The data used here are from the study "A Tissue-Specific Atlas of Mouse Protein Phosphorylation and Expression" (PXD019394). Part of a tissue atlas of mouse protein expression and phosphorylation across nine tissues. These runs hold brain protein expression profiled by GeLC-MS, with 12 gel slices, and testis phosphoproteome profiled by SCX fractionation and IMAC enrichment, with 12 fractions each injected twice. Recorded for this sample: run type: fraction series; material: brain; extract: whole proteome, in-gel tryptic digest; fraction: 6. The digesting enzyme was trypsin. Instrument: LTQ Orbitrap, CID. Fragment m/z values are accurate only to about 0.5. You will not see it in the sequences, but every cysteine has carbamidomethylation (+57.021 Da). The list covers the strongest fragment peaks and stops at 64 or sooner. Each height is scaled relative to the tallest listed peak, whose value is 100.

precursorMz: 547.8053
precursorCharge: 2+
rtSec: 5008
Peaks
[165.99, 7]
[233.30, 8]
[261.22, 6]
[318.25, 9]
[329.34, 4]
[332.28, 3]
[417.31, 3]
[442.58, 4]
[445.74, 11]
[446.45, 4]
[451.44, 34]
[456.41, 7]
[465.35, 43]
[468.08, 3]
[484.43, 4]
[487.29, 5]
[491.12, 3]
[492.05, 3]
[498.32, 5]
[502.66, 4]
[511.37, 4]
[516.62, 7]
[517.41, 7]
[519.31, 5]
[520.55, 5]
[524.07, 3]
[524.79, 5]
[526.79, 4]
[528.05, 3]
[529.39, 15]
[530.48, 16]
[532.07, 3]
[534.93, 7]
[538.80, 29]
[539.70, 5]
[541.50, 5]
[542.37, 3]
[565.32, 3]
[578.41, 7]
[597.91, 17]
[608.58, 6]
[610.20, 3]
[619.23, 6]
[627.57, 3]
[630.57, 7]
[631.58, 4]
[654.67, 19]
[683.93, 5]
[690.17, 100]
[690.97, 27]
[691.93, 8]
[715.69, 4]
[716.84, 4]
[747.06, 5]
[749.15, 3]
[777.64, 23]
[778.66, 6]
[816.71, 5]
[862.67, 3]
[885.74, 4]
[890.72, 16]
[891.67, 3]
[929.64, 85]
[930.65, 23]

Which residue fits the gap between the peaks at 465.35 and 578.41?
The residue matching the gap of 113.06 is leucine or isoleucine (L/I), residue mass 113.08.

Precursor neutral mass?
That works out to 1093.596 Da: (m/z − 1.00728) × 2.

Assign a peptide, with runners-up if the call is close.
GFLFLHTLF, very strong

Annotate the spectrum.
{"y2-H2O": 261.22, "b3": 318.25, "y7 2+": 445.74, "b4": 465.35, "y4": 517.41, "p-H2O 2+": 538.80, "b5": 578.41, "y5": 630.57, "y6": 777.64, "y6 iso1": 778.66, "y7": 890.72, "y7 iso1": 891.67, "b8": 929.64, "b8 iso1": 930.65}